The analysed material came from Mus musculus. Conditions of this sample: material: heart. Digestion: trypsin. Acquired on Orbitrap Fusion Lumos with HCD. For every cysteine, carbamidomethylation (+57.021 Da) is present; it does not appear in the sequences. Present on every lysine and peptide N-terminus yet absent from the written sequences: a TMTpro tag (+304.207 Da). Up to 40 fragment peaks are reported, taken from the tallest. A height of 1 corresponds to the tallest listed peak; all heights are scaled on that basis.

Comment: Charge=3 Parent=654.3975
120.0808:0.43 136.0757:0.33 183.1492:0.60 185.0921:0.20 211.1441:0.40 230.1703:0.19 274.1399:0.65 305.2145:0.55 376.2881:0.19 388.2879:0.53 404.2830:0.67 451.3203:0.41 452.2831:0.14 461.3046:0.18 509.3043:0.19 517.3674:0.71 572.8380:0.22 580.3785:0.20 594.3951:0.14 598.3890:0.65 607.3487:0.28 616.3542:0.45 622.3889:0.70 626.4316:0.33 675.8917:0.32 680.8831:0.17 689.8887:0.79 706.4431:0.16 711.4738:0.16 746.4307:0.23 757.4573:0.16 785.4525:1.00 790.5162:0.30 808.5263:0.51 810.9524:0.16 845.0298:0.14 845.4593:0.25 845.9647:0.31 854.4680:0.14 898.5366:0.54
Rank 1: FGLYLPLFKPSA
Certainty: 0.99
Also possible: nothing close
PTMs: only the fixed ones
Molecular formula: C85[13C]14H151N15[15N]4O21
Precursor mass error: +1.2 ppm
Matched intensity: 36%
Backbone bonds with an ion: 7 of 11
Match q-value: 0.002
From protein: Electrogenic aspartate/glutamate antiporter SLC25A13, mitochondrial (Slc25a13, Q9QXX4)
Location: 655-666
Protein's organism: Mus musculus
Peptide ends: one end was not made by the enzyme
Peaks accounted for:
120.0808:0.43(immonium F) 136.0757:0.33(immonium Y) 183.1492:0.60(n/a) 185.0921:0.20(n/a) 211.1441:0.40(n/a) 230.1703:0.19(n/a) 274.1399:0.65(y3) 305.2145:0.55(intact tag) 376.2881:0.19(n/a) 388.2879:0.53(n/a) 404.2830:0.67(n/a) 451.3203:0.41(n/a) 452.2831:0.14(b1) 461.3046:0.18(n/a) 509.3043:0.19(b2) 517.3674:0.71(n/a) 572.8380:0.22(n/a) 580.3785:0.20(n/a) 594.3951:0.14(a3) 598.3890:0.65(n/a) 607.3487:0.28(n/a) 616.3542:0.45(n/a) 622.3889:0.70(b3) 626.4316:0.33(n/a) 675.8917:0.32(n/a) 680.8831:0.17(n/a) 689.8887:0.79(n/a) 706.4431:0.16(y4) 711.4738:0.16(n/a) 746.4307:0.23(n/a) 757.4573:0.16(a4) 785.4525:1.00(b4) 790.5162:0.30(internal PLFK) 808.5263:0.51(n/a) 810.9524:0.16(n/a) 845.0298:0.14(n/a) 845.4593:0.25(n/a) 845.9647:0.31(n/a) 854.4680:0.14(n/a) 898.5366:0.54(b5)